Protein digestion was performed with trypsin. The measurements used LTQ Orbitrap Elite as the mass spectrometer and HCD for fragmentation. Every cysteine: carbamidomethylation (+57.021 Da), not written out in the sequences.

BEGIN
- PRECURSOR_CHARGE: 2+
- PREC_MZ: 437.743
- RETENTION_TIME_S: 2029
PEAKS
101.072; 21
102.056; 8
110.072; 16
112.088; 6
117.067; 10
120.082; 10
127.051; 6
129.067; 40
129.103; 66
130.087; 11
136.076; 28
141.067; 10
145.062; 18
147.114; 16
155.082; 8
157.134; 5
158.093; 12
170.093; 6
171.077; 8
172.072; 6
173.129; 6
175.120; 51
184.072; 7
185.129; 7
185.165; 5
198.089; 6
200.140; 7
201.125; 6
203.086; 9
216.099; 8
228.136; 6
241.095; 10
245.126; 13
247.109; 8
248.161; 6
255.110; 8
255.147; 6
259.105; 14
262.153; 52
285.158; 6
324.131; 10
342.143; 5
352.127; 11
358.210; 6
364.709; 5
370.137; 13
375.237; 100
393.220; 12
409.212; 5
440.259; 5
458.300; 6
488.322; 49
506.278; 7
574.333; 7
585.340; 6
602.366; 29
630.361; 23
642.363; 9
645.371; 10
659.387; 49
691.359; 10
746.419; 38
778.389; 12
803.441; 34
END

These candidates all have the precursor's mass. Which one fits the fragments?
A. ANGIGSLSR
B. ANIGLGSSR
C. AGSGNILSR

AGSGNILSR (C).

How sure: 99%
Explained peaks: {"101.07": "a(2)", "112.09": "imm. R-NH3", "117.07": "internal-GS-CO", "127.05": "internal-GS-H2O", "129.07": "b(2)", "145.06": "internal-GS", "158.09": "y(1)-NH3", "172.07": "internal-GN", "173.13": "internal-LS-CO", "175.12": "y(1)", "198.09": "b(3)-H2O", "200.14": "internal-NI-CO", "201.13": "internal-LS", "216.10": "b(3)", "228.14": "internal-NI", "241.10": "internal-SGN-H2O", "245.13": "y(2)-NH3", "255.11": "b(4)-H2O", "259.11": "internal-SGN", "262.15": "y(2)", "285.16": "internal-GNI", "358.21": "y(3)-NH3", "364.71": "y(7)-H2O^2+", "370.14": "b(5)-NH3", "375.24": "y(3)", "393.22": "y(8)-H2O^2+", "488.32": "y(4)", "585.34": "y(5)-NH3", "602.37": "y(5)", "642.36": "y(6)-NH3", "659.39": "y(6)", "746.42": "y(7)", "803.44": "y(8)"}